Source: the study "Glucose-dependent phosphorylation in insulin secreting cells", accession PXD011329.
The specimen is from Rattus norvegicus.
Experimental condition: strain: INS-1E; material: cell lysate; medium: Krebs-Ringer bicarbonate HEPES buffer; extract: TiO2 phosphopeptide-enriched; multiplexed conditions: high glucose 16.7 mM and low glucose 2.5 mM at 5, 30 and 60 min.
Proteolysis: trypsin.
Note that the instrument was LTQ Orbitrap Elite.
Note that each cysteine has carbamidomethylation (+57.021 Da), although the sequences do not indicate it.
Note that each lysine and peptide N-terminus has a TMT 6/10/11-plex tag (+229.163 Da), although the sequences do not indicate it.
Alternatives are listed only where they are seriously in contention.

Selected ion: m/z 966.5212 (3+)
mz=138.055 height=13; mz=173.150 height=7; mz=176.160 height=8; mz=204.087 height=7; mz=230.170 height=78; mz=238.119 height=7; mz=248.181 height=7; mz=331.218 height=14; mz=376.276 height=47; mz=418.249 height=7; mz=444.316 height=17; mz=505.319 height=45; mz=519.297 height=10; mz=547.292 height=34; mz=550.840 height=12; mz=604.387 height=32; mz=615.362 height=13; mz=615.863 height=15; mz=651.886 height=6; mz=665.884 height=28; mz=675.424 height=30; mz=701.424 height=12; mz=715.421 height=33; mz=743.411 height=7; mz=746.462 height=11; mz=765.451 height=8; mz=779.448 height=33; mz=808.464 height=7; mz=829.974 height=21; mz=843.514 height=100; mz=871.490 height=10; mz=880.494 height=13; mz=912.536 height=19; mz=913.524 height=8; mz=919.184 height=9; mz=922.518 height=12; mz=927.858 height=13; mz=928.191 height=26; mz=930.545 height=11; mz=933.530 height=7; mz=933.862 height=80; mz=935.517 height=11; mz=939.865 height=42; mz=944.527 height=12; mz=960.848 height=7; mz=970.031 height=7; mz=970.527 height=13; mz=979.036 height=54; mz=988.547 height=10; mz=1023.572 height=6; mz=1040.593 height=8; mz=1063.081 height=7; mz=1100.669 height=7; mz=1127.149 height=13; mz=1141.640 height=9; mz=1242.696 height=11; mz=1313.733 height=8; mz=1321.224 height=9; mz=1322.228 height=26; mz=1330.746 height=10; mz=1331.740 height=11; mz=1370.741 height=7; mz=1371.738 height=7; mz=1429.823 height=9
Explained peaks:
376.276,y1 +K
505.319,y2 +E
604.387,y3 +V
675.424,y4 +A
746.462,y5 +A
843.514,y6 +P
331.218,b1 +T
418.249,b2 +S
547.292,b3 +E
743.411,b5 +PV
1100.669,b6 +K
550.840,b6^2+
615.362,b7^2+ +E
665.884,b8^2+ +T
1429.823,b9 +V
715.421,b9^2+
779.448,b10^2+ +Q
829.974,b11^2+ +T
880.494,b12^2+ +T
944.527,b13^2+ +Q
912.536,y7-H3PO4
1040.593,y8-H3PO4
1141.640,y9-H3PO4
1242.696,y10-H3PO4
1370.741,y11-H3PO4
1127.149,y17-H3PO4^2+
1313.733,b8-NH3
871.490,b12-H2O^2+
935.517,b13-H2O^2+
979.036,b14-H3PO4^2+
1063.081,b16-H3PO4^2+
519.297,a3
933.862,precursor-H3PO4^3+
960.848,precursor-NH3^3+
230.170,cleaved tag
615.863,b7^2+ isotope
1371.738,y11-H3PO4 isotope
Possible peptides:
  TSEPVKETVQTTQS(ph)PAAVEK	0.90
  TSEPVKETVQTT(ph)QSPAAVEK	0.05
The peaks do not settle the modification site.
PTMs: phosphorylation on S14
Elemental formula: C114[13C]12H213N27[15N]3O44P
Calculated mass: 2896.5403 Da
Mass error: +0.5 ppm
Share of listed intensity explained: 73%
Bond coverage: 18 of 19
Order not fixed by the main ion series: P4-V5